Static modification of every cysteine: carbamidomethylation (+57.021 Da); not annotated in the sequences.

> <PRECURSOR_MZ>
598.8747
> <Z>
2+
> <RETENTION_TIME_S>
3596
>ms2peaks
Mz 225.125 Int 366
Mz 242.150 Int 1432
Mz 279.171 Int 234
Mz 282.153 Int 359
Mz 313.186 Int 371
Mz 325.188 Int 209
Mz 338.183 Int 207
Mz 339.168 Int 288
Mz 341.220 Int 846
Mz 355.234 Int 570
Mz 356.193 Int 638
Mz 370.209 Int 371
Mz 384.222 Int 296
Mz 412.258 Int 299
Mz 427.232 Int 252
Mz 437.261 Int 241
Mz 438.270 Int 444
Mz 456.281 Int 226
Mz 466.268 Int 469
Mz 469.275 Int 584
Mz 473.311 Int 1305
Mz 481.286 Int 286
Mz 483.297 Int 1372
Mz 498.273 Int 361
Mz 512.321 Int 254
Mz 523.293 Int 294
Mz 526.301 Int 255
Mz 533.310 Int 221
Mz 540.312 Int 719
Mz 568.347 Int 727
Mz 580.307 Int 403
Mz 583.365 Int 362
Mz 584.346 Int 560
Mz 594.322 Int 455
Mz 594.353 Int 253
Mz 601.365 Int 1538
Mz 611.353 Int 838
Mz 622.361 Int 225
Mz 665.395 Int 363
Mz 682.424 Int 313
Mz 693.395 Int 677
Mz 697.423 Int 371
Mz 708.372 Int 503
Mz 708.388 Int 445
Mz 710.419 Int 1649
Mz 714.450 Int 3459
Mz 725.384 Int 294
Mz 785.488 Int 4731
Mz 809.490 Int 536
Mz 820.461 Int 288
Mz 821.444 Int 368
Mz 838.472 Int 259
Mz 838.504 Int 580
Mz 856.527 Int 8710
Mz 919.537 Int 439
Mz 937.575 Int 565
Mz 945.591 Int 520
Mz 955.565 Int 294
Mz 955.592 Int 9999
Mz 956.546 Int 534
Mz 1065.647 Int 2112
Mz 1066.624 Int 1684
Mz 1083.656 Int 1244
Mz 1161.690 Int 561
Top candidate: IQVAALQNLVK, likely, 80% or IQVAAIQNLVK, long shot, 20%
Ions assigned (best match):
- b(2)-NH3, 225.125
- b(2), 242.150
- internal-ALQ, 313.186
- b(3), 341.220
- internal-VAAL, 355.234
- internal-LQN, 356.193
- internal-QVAA, 370.209
- internal-AALQ, 384.222
- b(4), 412.258
- internal-ALQN, 427.232
- y(4)-NH3, 456.281
- b(5)-NH3, 466.268
- internal-LQNL, 469.275
- y(4), 473.311
- b(5), 483.297
- y(5)-NH3, 584.346
- y(5), 601.365
- y(6)-NH3, 697.423
- y(6), 714.450
- y(7), 785.488
- b(8)-H2O, 820.461
- b(8)-NH3, 821.444
- b(8), 838.472
- y(8), 856.527
- y(9), 955.592
- y(10)-NH3, 1066.624
- y(10), 1083.656

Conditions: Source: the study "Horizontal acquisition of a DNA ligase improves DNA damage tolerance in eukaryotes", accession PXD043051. The sample under study is from Adineta vaga. Sample details: material: whole animal soluble protein extract. Digestion protease: trypsin. Acquired on timsTOF Pro.